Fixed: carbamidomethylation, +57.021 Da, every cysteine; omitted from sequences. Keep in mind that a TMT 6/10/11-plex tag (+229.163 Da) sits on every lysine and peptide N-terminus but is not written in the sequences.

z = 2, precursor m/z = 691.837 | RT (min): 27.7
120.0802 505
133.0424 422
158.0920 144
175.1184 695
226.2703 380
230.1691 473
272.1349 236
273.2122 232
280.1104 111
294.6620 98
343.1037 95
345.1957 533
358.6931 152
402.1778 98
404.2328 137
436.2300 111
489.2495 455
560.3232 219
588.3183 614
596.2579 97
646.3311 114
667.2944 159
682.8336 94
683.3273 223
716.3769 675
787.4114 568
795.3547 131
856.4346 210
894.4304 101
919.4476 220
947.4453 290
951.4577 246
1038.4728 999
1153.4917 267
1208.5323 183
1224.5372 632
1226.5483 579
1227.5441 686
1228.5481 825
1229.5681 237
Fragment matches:
y1+ +R 175.1184
y3+ +FN 436.2300
y4+ +C 596.2579
y5+ +A 667.2944
y6+ +Q 795.3547
y7+ +V 894.4304
y9+ +SG 1038.4728
b1+ +D 345.1957
b3+ +SG 489.2495
b4+ +V 588.3183
b5+ +Q 716.3769
b6+ +A 787.4114
b7+ +C 947.4453
y1-NH3+ 158.0920
y2-NH3+ 272.1349
a2+ 404.2328
a4+ 560.3232
a7+ 919.4476
precursor-H2O++ 682.8336
precursor-NH3++ 683.3273
immonium F 120.0802
immonium C(cam) 133.0424
whole tag 230.1691
Interpretation: DSGVQACFNR
How sure: 99%
Other contenders: n/a
Elemental formula: C54[13C]4H92N17[15N]O19S
Calculated monoisotopic mass: 1381.6611 Da
Share of listed intensity explained: 61%
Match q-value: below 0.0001
Protein: Guanine nucleotide-binding protein G(i) subunit alpha-1 (GNAI1, P63096)
Taxon: Homo sapiens
Neutral mass: 1381.659 Da
Residues whose order the peaks leave open: S2-G3, F8-N9

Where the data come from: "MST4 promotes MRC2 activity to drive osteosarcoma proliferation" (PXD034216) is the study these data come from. The sample was prepared from Homo sapiens. The sample: strain: SaOS-2; material: osteosarcoma cells; tmt mix: MST4 overexpression and empty vector control, three replicates each. The proteins were cleaved with trypsin. Fragment spectra were generated by HCD and measured on Orbitrap Fusion.